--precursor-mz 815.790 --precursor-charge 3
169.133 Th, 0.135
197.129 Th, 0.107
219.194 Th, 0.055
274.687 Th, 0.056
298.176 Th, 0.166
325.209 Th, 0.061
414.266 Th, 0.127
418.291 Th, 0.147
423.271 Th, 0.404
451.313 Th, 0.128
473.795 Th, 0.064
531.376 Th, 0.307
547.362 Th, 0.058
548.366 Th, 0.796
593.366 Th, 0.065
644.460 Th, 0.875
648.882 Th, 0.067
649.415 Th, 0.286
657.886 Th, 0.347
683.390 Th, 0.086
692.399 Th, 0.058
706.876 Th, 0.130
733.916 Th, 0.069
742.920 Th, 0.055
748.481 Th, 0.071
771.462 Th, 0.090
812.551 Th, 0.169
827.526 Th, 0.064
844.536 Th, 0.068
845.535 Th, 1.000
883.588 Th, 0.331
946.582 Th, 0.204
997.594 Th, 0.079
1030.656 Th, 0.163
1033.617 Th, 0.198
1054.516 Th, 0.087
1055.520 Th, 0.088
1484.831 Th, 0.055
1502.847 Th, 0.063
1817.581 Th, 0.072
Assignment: [+304.2054]-IIIPAAFS[+79.9663]NTSTPVTPK[+304.2054]
Confidence in the match: 0.75
Alternative assignments: [+304.2054]-IIIPAAFSNT[+79.9663]STPVTPK[+304.2054] (0.20)
Observed mass: 2444.348 Da
Fragment ions (top candidate): 169.133 = int(PV-CO), 197.129 = int(PV), 274.687 = y2^2+, 298.176 = int(TPV), 325.209 = y3^2+, 414.266 = y5-H2O^2+, 418.291 = b1, 423.271 = y5^2+, 451.313 = y1, 473.795 = y6^2+, 531.376 = b2, 548.366 = y2, 644.460 = b3, 649.415 = y3, 748.481 = y4, 812.551 = b5, 827.526 = y5-H2O, 845.535 = y5, 883.588 = b6, 946.582 = y6, 1030.656 = b7, 1033.617 = y7, 1502.847 = b12-H3PO4

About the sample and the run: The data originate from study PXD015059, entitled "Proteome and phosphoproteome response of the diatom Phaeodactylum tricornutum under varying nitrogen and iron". The material is from Phaeodactylum tricornutum. Sample details: material: cells; fraction: fraction 1. Spectra were acquired on LTQ Orbitrap Velos.